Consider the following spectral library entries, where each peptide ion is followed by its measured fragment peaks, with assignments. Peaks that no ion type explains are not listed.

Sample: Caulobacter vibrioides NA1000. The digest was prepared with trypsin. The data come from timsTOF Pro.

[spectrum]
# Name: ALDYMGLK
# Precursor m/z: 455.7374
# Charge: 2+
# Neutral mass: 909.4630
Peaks
251.1005 -- 171 (internal DY-CO) | 260.1981 -- 47 (y2) | 279.0949 -- 59 (internal DY) | 317.2157 -- 150 (y3) | 352.1307 -- 124 (internal YMG)
410.1403 -- 79 (internal DYM) | 420.2214 -- 18 (y7 2+) | 446.7332 -- 31 (prec-H2O 2+) | 448.2578 -- 277 (y4) | 467.1573 -- 119 (internal DYMG)
611.3207 -- 406 (y5) | 709.3099 -- 18 (y6-NH3) | 726.3486 -- 999 (y6) | 839.4375 -- 131 (y7)
Match confidence: high, 99%

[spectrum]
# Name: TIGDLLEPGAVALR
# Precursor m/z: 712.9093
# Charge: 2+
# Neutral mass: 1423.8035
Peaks
215.1371 -- 47 (b2) | 272.1602 -- 38 (b3) | 286.1387 -- 30 (internal IGD) | 356.2169 -- 31 (internal LLE) | 359.2390 -- 40 (y3)
369.1778 -- 49 (b4-H2O) | 387.1875 -- 204 (b4) | 399.2229 -- 61 (internal IGDL) | 454.2689 -- 17 (y9-H2O 2+) | 472.2725 -- 75 (a5)
482.2566 -- 110 (b5-H2O) | 500.2693 -- 144 (b5) | 568.3329 -- 53 (y11-H2O 2+) | 595.3469 -- 140 (b6-H2O) | 597.3248 -- 22 (y12-NH3 2+)
613.3589 -- 102 (b6) | 662.3801 -- 23 (y13 2+) | 683.4200 -- 999 (y7) | 724.3894 -- 64 (b7-H2O) | 742.3962 -- 67 (b7)
812.4648 -- 521 (y8) | 925.5446 -- 263 (y9) | 1038.6361 -- 43 (y10) | 1039.6356 -- 51 (y10 isotope) | 1153.6569 -- 29 (y11)
1210.6760 -- 88 (y12)
Match confidence: high, 99%

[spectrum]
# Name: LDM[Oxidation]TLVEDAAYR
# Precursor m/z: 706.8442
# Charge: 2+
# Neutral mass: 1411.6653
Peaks
229.1213 -- 54 (b2) | 249.0904 -- 61 (internal M[Oxidation]T) | 263.0701 -- 55 (internal DM[Oxidation]) | 321.1583 -- 57 (y2-NH3) | 338.1844 -- 41 (y2)
346.1102 -- 36 (internal DM[Oxidation]T-H2O) | 364.1185 -- 45 (internal DM[Oxidation]T) | 376.1543 -- 293 (b3) | 409.2209 -- 84 (y3) | 457.2279 -- 35 (internal LVED)
459.1915 -- 300 (b4-H2O) | 477.2006 -- 247 (b4) | 480.2562 -- 302 (y4) | 562.2899 -- 83 (a5) | 572.2766 -- 245 (b5-H2O)
590.2856 -- 125 (b5) | 592.7839 -- 144 (y10 2+) | 595.2838 -- 380 (y5) | 625.3536 -- 102 (b6-CH4SO) | 650.3010 -- 34 (y11 2+)
650.8001 -- 39 (y11 2+ isotope) | 671.3438 -- 45 (b6-H2O) | 674.8419 -- 83 (prec-CH4SO 2+) | 697.8336 -- 103 (prec-H2O 2+) | 724.3267 -- 880 (y6)
805.3751 -- 39 (y7-H2O) | 823.3957 -- 999 (y7) | 936.4808 -- 320 (y8) | 1019.5205 -- 80 (y9-H2O) | 1020.5319 -- 98 (y9-H2O isotope)
1037.5264 -- 336 (y9) | 1184.5718 -- 39 (y10)
Match confidence: high, 99%

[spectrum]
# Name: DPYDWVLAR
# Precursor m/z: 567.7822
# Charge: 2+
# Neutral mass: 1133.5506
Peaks
213.0867 -- 23 (b2) | 233.1282 -- 37 (internal PY-CO) | 261.1207 -- 23 (internal PY) | 302.1118 -- 30 (internal DW) | 359.2393 -- 376 (y3)
376.1522 -- 145 (b3) | 441.2874 -- 23 (y4-NH3) | 458.3061 -- 447 (y4) | 461.7383 -- 46 (y7 2+) | 491.1778 -- 132 (b4)
501.2657 -- 78 (y8-H2O 2+) | 510.2680 -- 241 (y8 2+) | 558.7764 -- 33 (prec-H2O 2+) | 559.2596 -- 29 (prec-NH3 2+) | 644.3837 -- 741 (y5)
649.2625 -- 109 (a5) | 659.2454 -- 61 (b5-H2O) | 677.2515 -- 108 (b5) | 741.3985 -- 30 (y6-H2O) | 759.4128 -- 999 (y6)
922.4813 -- 234 (y7)
Match confidence: high, 99%